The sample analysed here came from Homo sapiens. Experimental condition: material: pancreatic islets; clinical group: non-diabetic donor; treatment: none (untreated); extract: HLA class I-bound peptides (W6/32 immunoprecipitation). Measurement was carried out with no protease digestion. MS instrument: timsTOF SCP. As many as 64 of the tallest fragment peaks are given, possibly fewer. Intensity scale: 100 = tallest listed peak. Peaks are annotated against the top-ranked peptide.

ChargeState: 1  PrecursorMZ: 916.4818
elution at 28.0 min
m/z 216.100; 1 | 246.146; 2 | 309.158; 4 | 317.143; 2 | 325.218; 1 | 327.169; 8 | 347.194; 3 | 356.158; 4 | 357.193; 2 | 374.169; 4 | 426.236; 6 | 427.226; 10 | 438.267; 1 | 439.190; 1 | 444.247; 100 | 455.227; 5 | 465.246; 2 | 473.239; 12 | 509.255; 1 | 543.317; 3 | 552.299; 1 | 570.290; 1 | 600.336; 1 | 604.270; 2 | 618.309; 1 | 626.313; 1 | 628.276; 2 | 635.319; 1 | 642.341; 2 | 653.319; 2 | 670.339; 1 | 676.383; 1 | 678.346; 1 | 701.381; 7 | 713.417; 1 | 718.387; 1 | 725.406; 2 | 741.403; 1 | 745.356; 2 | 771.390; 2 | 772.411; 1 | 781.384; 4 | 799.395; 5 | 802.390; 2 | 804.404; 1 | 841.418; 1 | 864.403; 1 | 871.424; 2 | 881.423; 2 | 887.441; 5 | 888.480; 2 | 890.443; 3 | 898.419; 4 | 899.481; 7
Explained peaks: 246.146 (y2), 347.194 (y3), 444.247 (y4), 543.317 (y5), 600.336 (y6), 701.381 (y7), 216.100 (b2), 317.143 (b3), 374.169 (b4), 473.239 (b5), 570.290 (b6), 799.395 (b8), 426.236 (y4-H2O), 427.226 (y4-NH3), 356.158 (b4-H2O), 455.227 (b5-H2O), 653.319 (b7-H2O), 781.384 (b8-H2O), 309.158 (internal PTQ-H2O), 327.169 (internal PTQ)
Best candidate: SQTGVPTQV
Estimated confidence: 99%
Intensity explained: 74%
Backbone bonds with an ion: 7 of 8
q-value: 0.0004
From protein: MHC class II regulatory factor RFX1 (RFX1, P22670)
Protein's organism: Homo sapiens